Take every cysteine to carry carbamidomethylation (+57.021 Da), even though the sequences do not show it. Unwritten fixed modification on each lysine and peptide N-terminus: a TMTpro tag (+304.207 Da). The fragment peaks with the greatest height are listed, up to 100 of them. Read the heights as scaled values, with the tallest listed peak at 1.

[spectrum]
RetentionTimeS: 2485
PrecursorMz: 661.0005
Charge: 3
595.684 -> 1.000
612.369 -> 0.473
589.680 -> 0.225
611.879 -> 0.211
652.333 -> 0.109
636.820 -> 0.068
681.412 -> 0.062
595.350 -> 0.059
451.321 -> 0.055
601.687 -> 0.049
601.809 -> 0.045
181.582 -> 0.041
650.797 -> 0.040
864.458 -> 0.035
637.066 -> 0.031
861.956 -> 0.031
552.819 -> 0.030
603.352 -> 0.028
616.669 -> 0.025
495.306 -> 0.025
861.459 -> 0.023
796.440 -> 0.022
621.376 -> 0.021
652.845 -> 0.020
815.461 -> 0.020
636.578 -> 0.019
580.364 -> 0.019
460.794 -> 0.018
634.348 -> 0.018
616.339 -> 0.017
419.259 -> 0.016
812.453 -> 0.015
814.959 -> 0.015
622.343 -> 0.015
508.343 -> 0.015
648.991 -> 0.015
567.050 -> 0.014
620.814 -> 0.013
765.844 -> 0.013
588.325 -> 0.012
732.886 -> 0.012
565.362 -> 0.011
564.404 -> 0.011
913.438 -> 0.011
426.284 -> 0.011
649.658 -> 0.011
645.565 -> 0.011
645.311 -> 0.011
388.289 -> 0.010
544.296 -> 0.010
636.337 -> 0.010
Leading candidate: NKS[Phospho]S[Phospho]DTEK [90%]
Formula: C59[13C]21H138N14[15N]6O32P2
Bonds covered: 6 of 7
From protein: 1-phosphatidylinositol 4-kinase (PF3D7_0509800, Q8I406)
Protein's organism: Plasmodium falciparum
Measured neutral mass: 1979.980 Da
Peaks accounted for:
451.321: y1 +K
580.364: y2 +E
681.412: y3 +T
796.440: y4 +D
419.259: b1 +N
426.284: b2 2+ +K
650.797: b5 2+ +S[Phospho]S[Phospho]D
765.844: b7 2+ +TE
732.886: y7-H3PO4 2+
460.794: b3-H3PO4 2+
544.296: b4-H3PO4 2+
601.809: b5-H3PO4 2+
652.333: b6-H3PO4 2+

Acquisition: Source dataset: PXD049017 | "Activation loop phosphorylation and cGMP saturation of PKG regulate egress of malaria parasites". Organism(s): Plasmodium falciparum 3D7. The study examines how stimulation loop phosphorylation (T695) and cGMP binding regulate the Plasmodium falciparum cGMP-dependent protein kinase PKG during egress. Schizonts from a PKG-GFP control line and rapamycin-treated T695A and T695E mutant lines were synchronised with compound 2, released for 15 minutes, and profiled by TMTpro 18-plex phosphoproteomics. All conditions are mixed in each run. Recorded for this sample: strain: 3D7; material: schizonts; treatment: compound 2 for 2 h then washout for 15 min; extract: phosphopeptides (SMOAC TiO2 and Fe-NTA), high pH reversed-phase fraction; tmt mix: PKG-GFP control, pkg T695A and pkg T695E lines (rapamycin treated), 3 biological x 2 technical replicates; fraction: 4. Digest: trypsin. Recorded with CID fragmentation (instrument: Orbitrap Eclipse).